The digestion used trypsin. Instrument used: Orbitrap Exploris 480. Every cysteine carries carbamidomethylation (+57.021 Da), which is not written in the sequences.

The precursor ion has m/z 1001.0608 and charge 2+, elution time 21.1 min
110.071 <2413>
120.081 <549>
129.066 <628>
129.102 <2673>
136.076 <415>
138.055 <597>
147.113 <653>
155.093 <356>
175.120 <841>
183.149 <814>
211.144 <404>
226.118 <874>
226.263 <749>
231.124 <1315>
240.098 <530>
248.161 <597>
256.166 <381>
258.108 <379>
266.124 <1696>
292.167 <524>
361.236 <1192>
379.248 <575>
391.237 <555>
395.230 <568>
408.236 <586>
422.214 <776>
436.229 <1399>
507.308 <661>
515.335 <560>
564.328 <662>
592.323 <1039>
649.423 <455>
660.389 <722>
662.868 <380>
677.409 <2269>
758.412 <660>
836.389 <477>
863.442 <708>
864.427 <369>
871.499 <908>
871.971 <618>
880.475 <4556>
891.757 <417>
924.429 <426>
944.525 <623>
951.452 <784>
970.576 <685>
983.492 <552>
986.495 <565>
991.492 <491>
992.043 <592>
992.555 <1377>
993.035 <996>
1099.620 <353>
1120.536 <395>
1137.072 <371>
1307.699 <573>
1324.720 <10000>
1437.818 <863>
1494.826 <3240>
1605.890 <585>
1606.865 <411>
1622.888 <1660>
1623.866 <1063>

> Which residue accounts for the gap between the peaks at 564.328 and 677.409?
The peaks are 113.081 apart, matching leucine or isoleucine (L/I) with residue mass 113.084.

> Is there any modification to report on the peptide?
Modifications to report: none.

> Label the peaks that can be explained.
mz,ion
175.12,y1
515.34,y4
758.41,y6
871.50,y7
970.58,y8
1099.62,y9
1324.72,y11
662.87,y11++
1437.82,y12
1494.83,y13
1622.89,y14
880.48,y15++
944.53,y16++
379.25,b3
507.31,b4
564.33,b5
677.41,b6
1307.70,y11-NH3
1605.89,y14-NH3
871.97,y15-NH3++
361.24,b3-H2O
660.39,b6-NH3
992.04,parent-H2O++
992.56,parent-NH3++
183.15,internal-LP-CO
211.14,internal-LP
226.12,internal-PQ
240.10,internal-QE-H2O
258.11,internal-QE
266.12,internal-HQ
436.23,internal-HQGL
110.07,immonium H

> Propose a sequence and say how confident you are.
IKHQGLPQEVLNENLLR
Estimated probability: 0.99
Close rivals: nothing close

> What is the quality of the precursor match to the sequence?
The m/z calculates to 1001.0656, so the error is -4.8 ppm.

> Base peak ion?
The peak at m/z 1324.720 is the ion y11, which here means the last 11 residues (PQEVLNENLLR), charge 1+.

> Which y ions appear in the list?
y1, y4, y6, y7, y8, y9, y11, y12, y13, y14, y15 and y16.

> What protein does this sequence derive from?
Alpha-S1-casein (CSN1S1, P02662, Bos taurus), residues 21 to 37.